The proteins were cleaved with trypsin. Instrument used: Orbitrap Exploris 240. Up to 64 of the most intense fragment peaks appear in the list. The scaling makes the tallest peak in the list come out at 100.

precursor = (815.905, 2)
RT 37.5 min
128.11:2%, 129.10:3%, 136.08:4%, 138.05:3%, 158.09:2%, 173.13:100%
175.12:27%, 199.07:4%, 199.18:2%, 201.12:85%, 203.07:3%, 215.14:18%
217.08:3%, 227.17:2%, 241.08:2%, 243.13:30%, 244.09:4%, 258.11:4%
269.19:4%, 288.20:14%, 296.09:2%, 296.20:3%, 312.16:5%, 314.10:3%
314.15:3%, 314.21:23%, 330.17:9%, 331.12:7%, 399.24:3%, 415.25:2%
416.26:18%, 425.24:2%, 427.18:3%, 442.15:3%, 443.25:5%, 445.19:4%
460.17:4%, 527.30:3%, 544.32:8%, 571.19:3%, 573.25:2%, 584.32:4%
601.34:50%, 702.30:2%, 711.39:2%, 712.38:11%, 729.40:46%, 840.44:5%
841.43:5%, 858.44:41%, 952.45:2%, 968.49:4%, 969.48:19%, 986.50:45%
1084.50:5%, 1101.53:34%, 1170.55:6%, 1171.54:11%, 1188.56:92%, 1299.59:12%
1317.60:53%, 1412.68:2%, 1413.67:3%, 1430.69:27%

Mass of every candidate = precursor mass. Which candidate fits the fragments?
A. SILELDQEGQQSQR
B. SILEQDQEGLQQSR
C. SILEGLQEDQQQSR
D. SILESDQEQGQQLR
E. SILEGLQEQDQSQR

D.

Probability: 99%
Annotated peaks: 158.09 y1-NH3, 173.13 a2, 175.12 y1, 199.07 ES-H2O internal, 199.18 IL-CO internal, 201.12 b2, 203.07 SD internal, 215.14 LE-CO internal, 217.08 ES internal, 227.17 IL internal, 243.13 LE internal, 244.09 DQ internal, 258.11 QE internal, 288.20 y2, 296.20 b3-H2O, 312.16 LES-H2O internal, 314.15 QGQ internal, 314.21 b3, 330.17 LES internal, 331.12 SDQ internal, 415.25 a4, 416.26 y3, 425.24 b4-H2O, 443.25 b4, 445.19 LESD internal, 460.17 ESDQ internal, 527.30 y4-NH3, 544.32 y4, 584.32 y5-NH3, 601.34 y5, 712.38 y6-NH3, 729.40 y6, 840.44 y7-H2O, 858.44 y7, 968.49 y8-H2O, 969.48 y8-NH3, 986.50 y8, 1084.50 y9-NH3, 1101.53 y9, 1170.55 y10-H2O, 1171.54 y10-NH3, 1188.56 y10, 1299.59 y11-H2O, 1317.60 y11, 1412.68 y12-H2O, 1413.67 y12-NH3, 1430.69 y12